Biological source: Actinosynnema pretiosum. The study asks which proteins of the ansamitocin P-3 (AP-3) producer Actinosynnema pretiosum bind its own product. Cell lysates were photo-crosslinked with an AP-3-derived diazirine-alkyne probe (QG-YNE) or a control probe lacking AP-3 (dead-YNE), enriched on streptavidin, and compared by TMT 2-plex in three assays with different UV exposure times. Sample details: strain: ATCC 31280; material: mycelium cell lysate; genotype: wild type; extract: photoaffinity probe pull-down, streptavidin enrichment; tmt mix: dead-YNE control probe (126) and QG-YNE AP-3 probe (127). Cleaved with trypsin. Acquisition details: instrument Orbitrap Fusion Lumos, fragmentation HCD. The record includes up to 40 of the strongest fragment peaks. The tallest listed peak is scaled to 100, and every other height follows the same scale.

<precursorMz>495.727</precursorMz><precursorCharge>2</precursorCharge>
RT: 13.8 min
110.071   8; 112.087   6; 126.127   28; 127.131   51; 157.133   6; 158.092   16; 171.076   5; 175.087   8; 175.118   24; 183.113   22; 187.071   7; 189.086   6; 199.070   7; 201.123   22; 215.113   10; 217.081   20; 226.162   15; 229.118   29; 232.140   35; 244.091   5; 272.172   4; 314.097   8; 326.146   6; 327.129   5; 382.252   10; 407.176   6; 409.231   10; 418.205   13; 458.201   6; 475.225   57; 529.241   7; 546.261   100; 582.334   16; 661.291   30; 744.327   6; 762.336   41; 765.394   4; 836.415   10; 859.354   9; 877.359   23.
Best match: LDTDAGGEGR
P(correct): 99%
Calculated monoisotopic mass: 989.4414 Da; Bonds covered: 8 of 9; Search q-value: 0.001; Organism: Actinosynnema pretiosum; Stretches of unproven order: G7-E8
Peak identities: 546.261 [y6], 475.225 [y5], 762.336 [y8], 232.140 [y2], 661.291 [y7], 229.118 [b2], 175.118 [y1], 877.359 [y9], 201.123 [a2], 217.081 [int DT], 158.092 [y1-NH3], 418.205 [y4], 215.113 [y2-NH3], 859.354 [y9-H2O], 187.071 [int DA], 199.070 [int DT-H2O], 112.087 [R-NH3 immonium], 189.086 [int DT-CO], 458.201 [y5-NH3], 744.327 [y8-H2O], 244.091 [int DAG]